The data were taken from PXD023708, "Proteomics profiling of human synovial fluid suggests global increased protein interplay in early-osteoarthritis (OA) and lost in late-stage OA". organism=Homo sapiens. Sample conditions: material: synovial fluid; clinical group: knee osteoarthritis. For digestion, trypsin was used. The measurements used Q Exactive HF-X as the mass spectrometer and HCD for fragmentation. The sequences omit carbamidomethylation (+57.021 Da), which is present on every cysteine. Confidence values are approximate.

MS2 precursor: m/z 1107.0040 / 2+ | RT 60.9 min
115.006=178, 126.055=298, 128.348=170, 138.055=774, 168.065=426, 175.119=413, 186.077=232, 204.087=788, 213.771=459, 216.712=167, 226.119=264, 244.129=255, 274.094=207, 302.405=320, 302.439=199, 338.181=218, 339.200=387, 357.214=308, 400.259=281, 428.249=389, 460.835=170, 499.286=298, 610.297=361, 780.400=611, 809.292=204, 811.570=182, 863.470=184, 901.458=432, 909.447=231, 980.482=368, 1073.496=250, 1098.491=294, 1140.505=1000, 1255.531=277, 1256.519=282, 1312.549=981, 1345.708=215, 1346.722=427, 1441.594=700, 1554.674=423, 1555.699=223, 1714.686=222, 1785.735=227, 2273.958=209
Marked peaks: y1+ +R at 175.119, y2+ +Y at 338.181, y5+ +GTN at 610.297, y7+ +GL at 780.400, y8+ +E at 909.447, y9+ +A at 980.482, y10+ +C at 1140.505, y11+ +N(deam) at 1255.531, y12+ +G at 1312.549, y13+ +E at 1441.594, y14+ +L at 1554.674, y15+ +C at 1714.686, y16+ +A at 1785.735, b2+ +DK at 244.129, b3+ +L at 357.214, b4+ +A at 428.249, b5+ +A at 499.286, b8+ +CLE at 901.458, b10+ +GN(deam) at 1073.496, b2-H2O+ at 226.119, b3-H2O+ at 339.200, precursor-NH3++ at 1098.491
Putative peptide: DKLAACLEGN(deam)CAEGLGTNYR [99%]
Mods: deamidation on N10; Formula: C90H145N27O34S2; Calculated mass: 2211.9889 Da; Precursor error: +2.1 ppm; Bonds covered: 15 of 19